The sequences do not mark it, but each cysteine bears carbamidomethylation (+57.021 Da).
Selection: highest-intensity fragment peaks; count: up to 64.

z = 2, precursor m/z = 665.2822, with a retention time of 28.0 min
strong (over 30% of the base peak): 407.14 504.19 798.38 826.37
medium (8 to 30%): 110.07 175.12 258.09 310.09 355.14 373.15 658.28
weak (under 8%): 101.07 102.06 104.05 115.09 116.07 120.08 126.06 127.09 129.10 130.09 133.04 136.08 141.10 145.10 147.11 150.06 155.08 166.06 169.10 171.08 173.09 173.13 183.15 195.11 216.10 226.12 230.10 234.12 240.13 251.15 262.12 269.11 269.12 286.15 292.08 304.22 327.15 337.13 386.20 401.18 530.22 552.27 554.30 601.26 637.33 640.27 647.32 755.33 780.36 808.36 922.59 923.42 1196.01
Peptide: ERDEAGPAPPCM (0.99)
Calculated mass: 1328.5489 Da | Taxon: Homo sapiens | Order not fixed by the main ion series: E1-R2
Assigned peaks: 102.06 a1, 104.05 Imm-M, 127.09 int GP-CO, 133.04 Imm-C(cam), 141.10 int PA-CO, 150.06 y1, 155.08 int GP, 169.10 int PA, 195.11 int PP, 226.12 int AGP, 230.10 int PC-CO, 258.09 int PC, 269.12 b2-NH3, 286.15 b2, 292.08 y2-H2O, 310.09 y2, 355.14 int PPC, 401.18 b3, 407.14 y3, 504.19 y4, 530.22 b4, 601.26 b5, 640.27 b6-H2O, 658.28 b6, 755.33 b7, 798.38 a8, 808.36 b8-H2O, 826.37 b8, 923.42 b9

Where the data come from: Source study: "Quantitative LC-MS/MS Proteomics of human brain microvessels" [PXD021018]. Species of origin: Homo sapiens. Label-free quantitative proteomics of microvessels isolated from human brain samples to measure drug-metabolizing enzymes, transporters and other proteins for use in physiologically based pharmacokinetic models. The samples are individual donor brains. The sample: material: brain microvessels; extract: tryptic peptides (FASP). Proteolysis was carried out with trypsin. MS2 spectra: HCD, acquired on Q Exactive HF.